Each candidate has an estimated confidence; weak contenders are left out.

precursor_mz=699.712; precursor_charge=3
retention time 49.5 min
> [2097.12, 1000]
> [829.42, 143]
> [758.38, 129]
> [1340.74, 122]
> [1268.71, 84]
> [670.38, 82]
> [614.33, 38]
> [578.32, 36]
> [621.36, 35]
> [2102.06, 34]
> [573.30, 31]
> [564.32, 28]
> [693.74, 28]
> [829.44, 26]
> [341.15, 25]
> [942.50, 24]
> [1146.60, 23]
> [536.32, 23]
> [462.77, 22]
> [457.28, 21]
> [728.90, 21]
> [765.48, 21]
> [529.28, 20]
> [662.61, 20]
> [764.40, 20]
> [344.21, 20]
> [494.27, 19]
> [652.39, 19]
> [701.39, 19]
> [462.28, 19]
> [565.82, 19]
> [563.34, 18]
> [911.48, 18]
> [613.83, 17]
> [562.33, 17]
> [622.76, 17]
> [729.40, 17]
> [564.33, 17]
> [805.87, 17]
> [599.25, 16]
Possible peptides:
#1 ADGNRKPVIGFIAGETAPAGR (prob. 0.60)
Ions assigned:
> [2097.12, 1000] "prec+"
> [829.42, 143] "y9+"
> [758.38, 129] "y8+"
> [1340.74, 122] "y14-H2O+"
> [1268.71, 84] "b12+"
> [670.38, 82] "b13++"
> [614.33, 38] "?"
> [578.32, 36] "b11++"
> [621.36, 35] "?"
> [2102.06, 34] "?"
> [573.30, 31] "?"
> [564.32, 28] "?"
> [693.74, 28] "?"
> [829.44, 26] "?"
> [341.15, 25] "?"
> [942.50, 24] "y10+"
> [1146.60, 23] "y12+"
> [536.32, 23] "?"
> [462.77, 22] "?"
> [457.28, 21] "?"
> [728.90, 21] "?"
> [765.48, 21] "?"
> [529.28, 20] "?"
> [662.61, 20] "?"
> [764.40, 20] "?"
> [344.21, 20] "?"
> [494.27, 19] "?"
> [652.39, 19] "?"
> [701.39, 19] "?"
> [462.28, 19] "?"
> [565.82, 19] "?"
> [563.34, 18] "?"
> [911.48, 18] "?"
> [613.83, 17] "?"
> [562.33, 17] "?"
> [622.76, 17] "?"
> [729.40, 17] "?"
> [564.33, 17] "?"
> [805.87, 17] "?"
> [599.25, 16] "?"

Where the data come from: The specimen is from Flavobacterium johnsoniae. Conditions of this sample: medium: CYE medium. Digestion of the proteins employed trypsin. Spectra from timsTOF Pro.